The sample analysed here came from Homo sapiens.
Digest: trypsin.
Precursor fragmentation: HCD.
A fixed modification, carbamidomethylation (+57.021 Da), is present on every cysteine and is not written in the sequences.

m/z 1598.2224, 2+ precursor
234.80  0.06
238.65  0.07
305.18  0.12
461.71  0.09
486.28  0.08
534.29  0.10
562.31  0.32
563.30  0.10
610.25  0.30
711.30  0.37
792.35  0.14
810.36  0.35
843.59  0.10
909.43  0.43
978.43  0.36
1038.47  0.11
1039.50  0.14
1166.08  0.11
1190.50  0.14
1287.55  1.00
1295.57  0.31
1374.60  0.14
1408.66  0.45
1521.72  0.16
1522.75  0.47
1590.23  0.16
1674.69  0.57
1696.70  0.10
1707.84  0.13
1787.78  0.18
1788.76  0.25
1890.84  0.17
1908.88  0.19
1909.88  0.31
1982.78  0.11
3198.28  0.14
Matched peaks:
y3	305.18
b5	610.25
b6	711.30
b7-H2O	792.35
b7	810.36
b8	909.43
y8	978.43
b9	1038.47
y10	1190.50
y11	1287.55
b11	1295.57
y12	1374.60
b12	1408.66
b13	1521.72
y15	1674.69
y16	1787.78
b17-H2O	1890.84
b17	1908.88
b17 iso1	1909.88
Proposed peptide: DIDHETVVEEQIIGENSPPDYSEYMTGK (99%)
Mods: none
Elemental formula: C137H207N33O53S
Bonds covered: 13 of 27
Protein match: Transcriptional repressor protein YY1 (YY1, P25490)
Location: 231-258
Species: Homo sapiens
Precursor neutral mass: 3194.430 Da
Order not fixed by the main ion series: D1-E5, E10-Q11, G14-N16, P19-D20, Y21-M25, T26-K28